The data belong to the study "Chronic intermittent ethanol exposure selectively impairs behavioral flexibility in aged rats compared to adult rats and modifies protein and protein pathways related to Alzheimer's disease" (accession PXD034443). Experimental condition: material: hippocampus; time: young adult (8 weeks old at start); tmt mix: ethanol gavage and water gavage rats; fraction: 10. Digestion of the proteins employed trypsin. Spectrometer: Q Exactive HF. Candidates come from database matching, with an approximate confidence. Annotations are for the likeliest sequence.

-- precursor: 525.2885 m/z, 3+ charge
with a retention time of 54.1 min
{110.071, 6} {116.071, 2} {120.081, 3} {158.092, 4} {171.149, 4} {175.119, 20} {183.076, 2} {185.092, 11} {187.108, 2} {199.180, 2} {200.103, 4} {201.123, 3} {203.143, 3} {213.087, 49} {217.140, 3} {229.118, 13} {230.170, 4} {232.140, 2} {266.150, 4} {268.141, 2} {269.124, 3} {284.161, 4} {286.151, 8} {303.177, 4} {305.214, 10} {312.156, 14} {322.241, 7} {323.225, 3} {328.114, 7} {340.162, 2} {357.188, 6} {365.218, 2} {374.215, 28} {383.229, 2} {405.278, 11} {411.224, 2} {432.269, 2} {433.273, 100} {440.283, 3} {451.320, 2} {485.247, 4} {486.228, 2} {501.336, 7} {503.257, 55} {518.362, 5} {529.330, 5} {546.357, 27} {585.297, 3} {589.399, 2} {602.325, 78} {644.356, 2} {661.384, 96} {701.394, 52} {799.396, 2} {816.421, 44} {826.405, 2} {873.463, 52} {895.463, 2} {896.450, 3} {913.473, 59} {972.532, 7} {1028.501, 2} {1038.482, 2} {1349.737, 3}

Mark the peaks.
y1 at 175.119, y2 at 303.177, y3 at 374.215, y4 at 503.257, y5 at 602.325, y6 at 701.394, y7 at 816.421, y8 at 913.473, y9 at 1028.501, b1 at 433.273, b2 at 546.357, b3 at 661.384, b5 at 873.463, b6 at 972.532, y1-NH3 at 158.092, y2-NH3 at 286.151, y3-NH3 at 357.188, y4-H2O at 485.247, y4-NH3 at 486.228, y5-NH3 at 585.297, y7-NH3 at 799.396, y8-H2O at 895.463, y8-NH3 at 896.450, b2-NH3 at 529.330, b3-NH3 at 644.356, a1 at 405.278, a2 at 518.362, internal DP-CO at 185.092, internal AQ at 200.103, internal ID-CO at 201.123, internal DP at 213.087, internal ID at 229.118, internal PDV at 312.156, internal DPD at 328.114, internal PDVV at 411.224, cleaved tag at 305.214

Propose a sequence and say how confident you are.
(+304.21)-QIDPDVVEAQR, 99%